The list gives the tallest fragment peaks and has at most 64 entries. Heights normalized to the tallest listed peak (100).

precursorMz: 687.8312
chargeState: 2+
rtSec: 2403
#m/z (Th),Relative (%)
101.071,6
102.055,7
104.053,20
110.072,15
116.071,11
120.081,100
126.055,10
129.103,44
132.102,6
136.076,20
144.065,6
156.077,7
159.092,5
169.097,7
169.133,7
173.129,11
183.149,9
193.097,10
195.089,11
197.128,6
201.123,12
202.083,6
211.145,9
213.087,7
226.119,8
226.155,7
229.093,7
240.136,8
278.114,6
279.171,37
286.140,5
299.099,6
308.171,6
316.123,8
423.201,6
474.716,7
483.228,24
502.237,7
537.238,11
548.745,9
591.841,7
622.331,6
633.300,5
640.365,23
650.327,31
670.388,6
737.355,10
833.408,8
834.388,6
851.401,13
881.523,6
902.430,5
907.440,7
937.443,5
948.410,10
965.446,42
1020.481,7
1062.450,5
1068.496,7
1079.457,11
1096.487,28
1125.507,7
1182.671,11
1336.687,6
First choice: GHLDNISNNMFL, 99%
Molecular formula: C59H91N17O19S; Calculated monoisotopic mass: 1373.6398 Da; Explained intensity: 59%; Source protein: Aconitate hydratase, mitochondrial (LOC103510188, A0A3Q0IZI1); Protein positions: 614-625; Residues whose order the peaks leave open: G1-H2
Assignments: 104.053 Imm-M, 110.072 Imm-H, 120.081 Imm-F, 132.102 y1, 173.129 IS-CO internal, 195.089 b2, 201.123 IS internal, 202.083 SN internal, 229.093 NN internal, 279.171 y2, 308.171 b3, 316.123 SNN internal, 423.201 b4, 474.716 b9-NH3++, 483.228 b9++, 537.238 b5, 548.745 b10++, 622.331 a6, 633.300 b6-NH3, 650.327 b6, 737.355 b7, 834.388 b8-NH3, 851.401 b8, 948.410 b9-NH3, 965.446 b9, 1068.496 a10, 1079.457 b10-NH3, 1096.487 b10

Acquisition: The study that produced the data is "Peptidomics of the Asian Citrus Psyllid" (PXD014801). Organism(s): Diaphorina citri. The peptides were not produced by a protease digestion step. The mass spectrometer used for acquisition was Orbitrap Fusion Lumos.